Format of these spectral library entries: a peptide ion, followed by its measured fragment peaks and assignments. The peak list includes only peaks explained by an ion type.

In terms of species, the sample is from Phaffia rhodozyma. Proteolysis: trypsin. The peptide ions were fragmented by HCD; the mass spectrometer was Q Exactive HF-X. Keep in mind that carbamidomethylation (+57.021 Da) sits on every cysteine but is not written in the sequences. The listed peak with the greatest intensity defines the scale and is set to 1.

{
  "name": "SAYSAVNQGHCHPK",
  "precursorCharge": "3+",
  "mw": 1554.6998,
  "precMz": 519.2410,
  "mass": [131.082, 136.076, 159.076, 226.155, 244.166, 304.129, 322.140, 489.222, 538.756, 541.256, 574.275, 609.278, 617.791, 699.322, 735.338, 977.437],
  "int": [0.75, 1.00, 0.39, 0.09, 0.39, 0.17, 0.11, 0.16, 0.16, 0.09, 0.25, 0.08, 0.40, 0.22, 0.18, 0.21],
  "assignment": ["a(2)", "Y immonium", "b(2)", "y(2)-18", "y(2)", "b(3)-18", "b(3)", "y(8)^2+", "y(9)^2+", "y(4)", "y(10)^2+", "y(11)-17^2+", "y(11)^2+", "y(12)^2+", "y(6)", "y(8)"]
}
Assignment confidence: almost certain, 99%